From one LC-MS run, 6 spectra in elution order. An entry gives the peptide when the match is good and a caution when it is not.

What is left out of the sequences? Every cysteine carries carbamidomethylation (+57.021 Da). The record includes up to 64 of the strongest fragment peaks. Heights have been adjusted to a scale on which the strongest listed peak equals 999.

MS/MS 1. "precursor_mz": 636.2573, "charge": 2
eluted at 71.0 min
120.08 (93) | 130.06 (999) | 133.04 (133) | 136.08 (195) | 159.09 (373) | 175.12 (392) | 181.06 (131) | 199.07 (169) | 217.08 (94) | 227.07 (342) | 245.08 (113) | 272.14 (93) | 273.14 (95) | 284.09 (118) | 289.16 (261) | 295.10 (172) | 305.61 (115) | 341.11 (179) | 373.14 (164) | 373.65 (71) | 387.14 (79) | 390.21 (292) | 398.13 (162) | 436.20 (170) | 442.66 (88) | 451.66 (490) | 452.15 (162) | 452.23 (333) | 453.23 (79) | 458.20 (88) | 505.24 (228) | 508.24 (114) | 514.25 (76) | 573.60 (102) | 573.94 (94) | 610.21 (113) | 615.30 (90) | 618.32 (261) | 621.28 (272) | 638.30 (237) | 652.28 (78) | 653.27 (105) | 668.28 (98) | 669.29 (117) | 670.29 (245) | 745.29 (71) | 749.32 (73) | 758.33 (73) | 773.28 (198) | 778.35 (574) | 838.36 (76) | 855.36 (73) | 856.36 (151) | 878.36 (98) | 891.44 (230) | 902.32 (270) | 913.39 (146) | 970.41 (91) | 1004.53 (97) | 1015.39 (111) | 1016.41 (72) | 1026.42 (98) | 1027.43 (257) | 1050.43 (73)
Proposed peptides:
* EDGGGWW(diox)YNR [tentative, 60%]
* EDGGGW(diox)WYNR [doubtful, 30%]
The peaks do not settle the modification site.
Peak annotations, taking the likeliest candidate: 175.12 = y1; 289.16 = y2; 670.29 = y4; 856.36 = y5; 913.39 = y6; 970.41 = y7; 1027.43 = y8; 245.08 = b2; 272.14 = y2-NH3; 652.28 = y4-H2O; 653.27 = y4-NH3; 227.07 = b2-H2O; 284.09 = b3-H2O; 341.11 = b4-H2O; 398.13 = b5-H2O; 217.08 = a2; 136.08 = imm(Y); 159.09 = imm(W)

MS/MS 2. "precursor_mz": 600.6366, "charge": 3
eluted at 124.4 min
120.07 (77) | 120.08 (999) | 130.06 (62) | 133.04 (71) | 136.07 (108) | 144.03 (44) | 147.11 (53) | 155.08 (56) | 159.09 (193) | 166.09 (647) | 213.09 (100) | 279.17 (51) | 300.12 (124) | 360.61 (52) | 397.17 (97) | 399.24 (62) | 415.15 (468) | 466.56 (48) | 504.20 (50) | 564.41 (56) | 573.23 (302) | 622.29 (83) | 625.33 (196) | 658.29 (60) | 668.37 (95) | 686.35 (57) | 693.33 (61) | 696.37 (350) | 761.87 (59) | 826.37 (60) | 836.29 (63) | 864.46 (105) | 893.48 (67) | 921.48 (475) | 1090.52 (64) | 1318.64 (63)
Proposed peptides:
* ERIPEAPAGPPSDFGLF [fairly confident, 90%]
Mods: none
Peak annotations: 166.09 = y1; 279.17 = y2; 399.24 = b3; 625.33 = b5; 696.37 = b6; 864.46 = b8; 921.48 = b9; 893.48 = a9; 155.08 = int. GP; 300.12 = int. PSD; 120.08 = imm(F)

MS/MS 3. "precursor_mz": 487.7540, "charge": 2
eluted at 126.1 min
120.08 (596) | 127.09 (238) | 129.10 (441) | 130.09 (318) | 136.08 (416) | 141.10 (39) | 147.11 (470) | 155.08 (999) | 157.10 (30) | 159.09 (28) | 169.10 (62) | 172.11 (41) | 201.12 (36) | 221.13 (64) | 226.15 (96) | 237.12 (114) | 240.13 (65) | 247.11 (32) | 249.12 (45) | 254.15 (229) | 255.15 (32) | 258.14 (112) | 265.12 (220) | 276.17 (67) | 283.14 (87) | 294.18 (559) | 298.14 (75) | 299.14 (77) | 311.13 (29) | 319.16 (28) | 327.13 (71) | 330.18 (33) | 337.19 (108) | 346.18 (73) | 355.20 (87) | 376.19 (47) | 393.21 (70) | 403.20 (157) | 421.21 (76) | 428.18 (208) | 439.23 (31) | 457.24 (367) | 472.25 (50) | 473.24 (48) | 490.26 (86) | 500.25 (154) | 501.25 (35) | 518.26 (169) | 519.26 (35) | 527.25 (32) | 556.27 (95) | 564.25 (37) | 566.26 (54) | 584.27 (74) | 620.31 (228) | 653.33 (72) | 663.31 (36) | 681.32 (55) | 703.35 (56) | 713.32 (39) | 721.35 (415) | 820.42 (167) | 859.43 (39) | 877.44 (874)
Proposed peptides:
* PGVTYYFK [confident, 99%]
Mods: none
Peak annotations: 147.11 = y1; 294.18 = y2; 457.24 = y3; 620.31 = y4; 721.35 = y5; 820.42 = y6; 877.44 = y7; 439.23 = y7^2; 155.08 = b2; 254.15 = b3; 355.20 = b4; 518.26 = b5; 681.32 = b6; 129.10 = y1-H2O; 130.09 = y1-NH3; 276.17 = y2-H2O; 703.35 = y5-H2O; 859.43 = y7-H2O; 337.19 = b4-H2O; 500.25 = b5-H2O; 663.31 = b6-H2O; 127.09 = a2; 226.15 = a3; 490.26 = a5; 653.33 = a6; 157.10 = int. GV; 201.12 = int. VT; 237.12 = int. TY-CO; 240.13 = int. GVT-H2O; 247.11 = int. TY-H2O; 258.14 = int. GVT; 265.12 = int. TY; 299.14 = int. YY-CO; 327.13 = int. YY; 421.21 = int. GVTY; 428.18 = int. TYY; 527.25 = int. VTYY; 120.08 = imm(F); 136.08 = imm(Y)

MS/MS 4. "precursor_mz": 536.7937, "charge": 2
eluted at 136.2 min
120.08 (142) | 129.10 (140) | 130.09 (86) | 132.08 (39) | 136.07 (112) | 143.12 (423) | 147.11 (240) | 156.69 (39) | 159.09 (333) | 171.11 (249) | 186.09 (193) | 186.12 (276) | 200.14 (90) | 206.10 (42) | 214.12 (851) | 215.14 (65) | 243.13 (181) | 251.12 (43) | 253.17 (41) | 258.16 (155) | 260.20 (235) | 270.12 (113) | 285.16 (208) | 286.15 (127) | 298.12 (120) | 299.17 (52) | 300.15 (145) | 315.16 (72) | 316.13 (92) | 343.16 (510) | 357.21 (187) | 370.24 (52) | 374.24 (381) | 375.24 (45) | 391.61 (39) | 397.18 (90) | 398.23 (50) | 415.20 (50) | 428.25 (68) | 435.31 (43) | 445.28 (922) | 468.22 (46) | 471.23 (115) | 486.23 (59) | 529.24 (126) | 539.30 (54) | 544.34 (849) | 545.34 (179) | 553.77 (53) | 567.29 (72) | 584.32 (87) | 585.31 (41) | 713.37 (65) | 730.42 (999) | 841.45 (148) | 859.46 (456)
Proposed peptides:
* (carb)-GLEWVANIK [fairly confident, 90%]
Mods: carbamylation on the N-terminus
Peak annotations: 147.11 = y1; 260.20 = y2; 374.24 = y3; 445.28 = y4; 544.34 = y5; 730.42 = y6; 859.46 = y7; 214.12 = b2; 343.16 = b3; 529.24 = b4; 129.10 = y1-H2O; 130.09 = y1-NH3; 428.25 = y4-NH3; 841.45 = y7-H2O; 186.12 = a2; 315.16 = a3; 143.12 = int. VA-CO; 171.11 = int. VA; 186.09 = int. AN; 215.14 = int. LE-CO; 243.13 = int. LE; 258.16 = int. WV-CO; 285.16 = int. VAN; 286.15 = int. WV; 298.12 = int. EW-H2O; 299.17 = int. ANI; 316.13 = int. EW; 397.18 = int. EWV-H2O; 415.20 = int. EWV; 471.23 = int. WVAN; 159.09 = imm(W)

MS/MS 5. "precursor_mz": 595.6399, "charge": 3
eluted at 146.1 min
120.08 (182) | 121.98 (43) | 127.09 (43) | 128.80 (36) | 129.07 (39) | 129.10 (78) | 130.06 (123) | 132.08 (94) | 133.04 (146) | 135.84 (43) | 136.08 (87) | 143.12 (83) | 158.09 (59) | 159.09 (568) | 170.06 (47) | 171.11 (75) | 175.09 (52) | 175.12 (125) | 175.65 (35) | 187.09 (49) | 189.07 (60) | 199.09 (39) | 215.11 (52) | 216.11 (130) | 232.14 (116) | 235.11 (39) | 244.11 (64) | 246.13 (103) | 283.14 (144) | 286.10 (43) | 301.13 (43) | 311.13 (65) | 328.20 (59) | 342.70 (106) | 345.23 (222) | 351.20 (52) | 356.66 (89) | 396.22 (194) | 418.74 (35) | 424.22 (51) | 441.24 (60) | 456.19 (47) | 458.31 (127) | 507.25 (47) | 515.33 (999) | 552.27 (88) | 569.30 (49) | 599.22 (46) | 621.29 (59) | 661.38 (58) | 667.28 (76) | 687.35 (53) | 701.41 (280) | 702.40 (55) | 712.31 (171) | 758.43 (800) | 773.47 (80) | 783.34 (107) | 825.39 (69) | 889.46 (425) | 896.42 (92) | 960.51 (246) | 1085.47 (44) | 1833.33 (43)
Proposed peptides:
* LGNGVQ(-nh3)CLAMGWGLLGR [doubtful, 25%]
* LGN(-nh3)GVQCLAMGWGLLGR [doubtful, 10%]
* anything else [leaning, 65%]
The peaks do not settle the modification site.
Peak annotations, taking the likeliest candidate: 175.12 = y1; 232.14 = y2; 345.23 = y3; 458.31 = y4; 515.33 = y5; 701.41 = y6; 351.20 = y6^2; 758.43 = y7; 889.46 = y8; 960.51 = y9; 171.11 = b2; 441.24 = b5; 552.27 = b6; 712.31 = b7; 825.39 = b8; 896.42 = b9; 158.09 = y1-NH3; 215.11 = y2-NH3; 328.20 = y3-NH3; 342.70 = y6-NH3^2; 424.22 = b5-NH3; 143.12 = a2; 216.11 = int. GW-CO; 244.11 = int. GW; 301.13 = int. GWG; 456.19 = int. Q(-nh3)CLA; 133.04 = imm(C(cam)); 159.09 = imm(W)

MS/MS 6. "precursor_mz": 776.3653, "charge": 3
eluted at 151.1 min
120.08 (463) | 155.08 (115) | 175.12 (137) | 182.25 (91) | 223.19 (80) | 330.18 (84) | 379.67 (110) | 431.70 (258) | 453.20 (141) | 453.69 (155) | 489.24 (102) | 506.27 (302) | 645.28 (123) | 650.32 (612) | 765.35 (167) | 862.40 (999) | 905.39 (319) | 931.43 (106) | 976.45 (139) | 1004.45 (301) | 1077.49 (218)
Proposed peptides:
* PGMPFDLM(ox)VFVTNPDGSPAYR [fairly confident, 90%]
* PGM(ox)PFDLMVFVTNPDGSPAYR [doubtful, 5%]
The peaks do not settle the modification site.
Mods: oxidation on M8
Peak annotations, taking the likeliest candidate: 175.12 = y1; 506.27 = y4; 650.32 = y6; 765.35 = y7; 862.40 = y8; 431.70 = y8^2; 976.45 = y9; 1077.49 = y10; 155.08 = b2; 645.28 = b6; 905.39 = b8; 1004.45 = b9; 489.24 = y4-NH3; 120.08 = imm(F)

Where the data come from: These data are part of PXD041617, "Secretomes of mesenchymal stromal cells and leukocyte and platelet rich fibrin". Sampled organism(s): Homo sapiens. Conditioned media (48 h supplement-free culture or L-PRF), 3 kDa ultrafiltration, BCA assay, 10 µg protein trypsin digested; 0.5 µg peptides on Ultimate 3000 nano-LC with Orbitrap Exploris 480, label-free quantitation. The proteins were cleaved with trypsin. The fragments were produced by HCD.